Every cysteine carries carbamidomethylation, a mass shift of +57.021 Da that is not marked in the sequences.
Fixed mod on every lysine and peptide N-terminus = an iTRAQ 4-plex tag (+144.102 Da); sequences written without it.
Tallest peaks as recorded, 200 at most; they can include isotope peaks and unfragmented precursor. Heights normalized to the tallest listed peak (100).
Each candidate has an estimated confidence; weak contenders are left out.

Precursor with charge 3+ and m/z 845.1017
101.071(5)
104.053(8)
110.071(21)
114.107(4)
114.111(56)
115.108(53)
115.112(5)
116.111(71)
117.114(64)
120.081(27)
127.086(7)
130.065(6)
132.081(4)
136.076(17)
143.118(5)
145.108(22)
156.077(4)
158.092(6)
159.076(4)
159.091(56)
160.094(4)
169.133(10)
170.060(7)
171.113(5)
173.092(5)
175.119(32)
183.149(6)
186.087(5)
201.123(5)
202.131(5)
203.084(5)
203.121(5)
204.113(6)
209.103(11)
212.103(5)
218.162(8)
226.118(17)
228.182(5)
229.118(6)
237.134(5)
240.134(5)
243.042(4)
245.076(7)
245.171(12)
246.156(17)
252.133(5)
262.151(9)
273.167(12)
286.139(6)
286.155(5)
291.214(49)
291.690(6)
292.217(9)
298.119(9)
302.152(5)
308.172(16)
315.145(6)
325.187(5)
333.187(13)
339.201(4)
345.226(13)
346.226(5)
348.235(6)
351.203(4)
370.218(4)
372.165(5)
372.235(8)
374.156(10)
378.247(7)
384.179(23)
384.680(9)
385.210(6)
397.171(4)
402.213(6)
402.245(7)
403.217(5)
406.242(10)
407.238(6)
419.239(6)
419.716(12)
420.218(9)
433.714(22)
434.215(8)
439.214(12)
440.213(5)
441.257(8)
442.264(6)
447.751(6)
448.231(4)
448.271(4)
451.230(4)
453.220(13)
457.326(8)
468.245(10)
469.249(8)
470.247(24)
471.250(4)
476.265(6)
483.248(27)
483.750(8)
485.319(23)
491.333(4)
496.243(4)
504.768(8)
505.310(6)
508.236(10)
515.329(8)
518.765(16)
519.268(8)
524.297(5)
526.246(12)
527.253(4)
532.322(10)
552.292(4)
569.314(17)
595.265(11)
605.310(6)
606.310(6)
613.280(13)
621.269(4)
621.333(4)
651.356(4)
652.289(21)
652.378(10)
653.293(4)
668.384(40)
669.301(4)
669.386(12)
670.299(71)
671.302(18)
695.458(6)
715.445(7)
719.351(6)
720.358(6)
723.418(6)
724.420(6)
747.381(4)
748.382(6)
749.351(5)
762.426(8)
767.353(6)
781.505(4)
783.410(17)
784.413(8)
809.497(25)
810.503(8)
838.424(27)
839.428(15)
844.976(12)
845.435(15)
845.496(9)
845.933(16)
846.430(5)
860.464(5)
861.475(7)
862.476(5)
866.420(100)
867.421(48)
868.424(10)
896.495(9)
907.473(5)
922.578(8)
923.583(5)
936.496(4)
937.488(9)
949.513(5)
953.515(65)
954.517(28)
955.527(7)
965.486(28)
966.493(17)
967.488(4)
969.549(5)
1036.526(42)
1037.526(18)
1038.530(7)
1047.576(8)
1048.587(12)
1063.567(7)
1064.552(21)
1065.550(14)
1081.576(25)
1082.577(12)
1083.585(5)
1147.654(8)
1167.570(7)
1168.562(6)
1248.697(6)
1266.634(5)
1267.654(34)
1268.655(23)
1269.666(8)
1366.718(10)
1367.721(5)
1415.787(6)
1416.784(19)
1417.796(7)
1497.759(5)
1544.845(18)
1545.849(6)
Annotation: y1 = 175.119, y2 = 262.151, y3 = 333.187, y4 = 470.247, y5 = 569.314, y6 = 668.384, y7 = 783.410, y8 = 896.495, y9 = 953.515, y10 = 1081.576, y11 = 1267.654, y12 = 1366.718, y13 = 1497.759, b1 = 308.172, b2 = 439.214, b3 = 526.246, b4 = 613.280, b5 = 670.299, b6 = 767.353, b7 = 866.420, b8 = 965.486, b9 = 1036.526, b10 = 1167.570, b11 = 1266.634, y1-NH3 = 158.092, y4-NH3 = 453.220, y5-NH3 = 552.292, y6-NH3 = 651.356, y9-NH3 = 936.496, y10-H2O = 1063.567, y10-NH3 = 1064.552, b3-H2O = 508.236, b4-H2O = 595.265, b5-H2O = 652.289, a7 = 838.424, a8 = 937.488, int. VA-CO = 143.118, int. AS = 159.076, int. VA = 171.113, int. QG = 186.087, int. LD-CO = 201.123, int. AM = 203.084, int. HA = 209.103, int. LD = 229.118, int. VH = 237.134, int. GLD = 286.139, int. VW = 286.155, int. VAM = 302.152, int. WQ = 315.145, int. WQG = 372.165, int. GLDV = 385.210, int. VVHA = 407.238, int. DVVH = 451.230, immonium Q = 101.071, immonium M = 104.053, immonium H = 110.071, immonium Y = 136.076, immonium W = 159.091, tag ion = 145.108, reporter ion = 114.107, reporter ion = 114.111, reporter ion = 115.108, reporter ion = 115.112, reporter ion = 116.111, reporter ion = 117.114, immonium W M+1 = 160.094, b2 M+1 = 440.213, y4 M+1 = 471.250, b3 M+1 = 527.253, b5-H2O M+1 = 653.293, y6 M+1 = 669.386, b5 M+1 = 671.302, y7 M+1 = 784.413, a7 M+1 = 839.428, b7 M+1 = 867.421, b7 M+2 = 868.424, y9 M+1 = 954.517, y9 M+2 = 955.527, b8 M+1 = 966.493, b8 M+2 = 967.488, b9 M+1 = 1037.526, b9 M+2 = 1038.530, y10-NH3 M+1 = 1065.550, y10 M+1 = 1082.577, y10 M+2 = 1083.585, y11 M+1 = 1268.655, y11 M+2 = 1269.666, y12 M+1 = 1367.721
Hits:
1) YMSSGPVVAMVWQGLDVVHASR	0.99
Mods: only the fixed ones; Formula: C110[13C]3H177N30[15N]O31S2; Calculated monoisotopic mass: 2532.2739 Da; Bond coverage: 21 of 21; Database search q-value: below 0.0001; Source protein: Nucleoside diphosphate kinase 3 (Nme3, Q9WV85); Residues: 84-105; Taxon: Mus musculus; Neutral mass: 2532.283 Da; Stretches of unproven order: none

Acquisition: This sample is of Mus musculus origin. The sample: material: sperm; itraq mix: Cmtm4 knockout and wild type. Digestion of the proteins employed trypsin. The measurements were made on Q Exactive.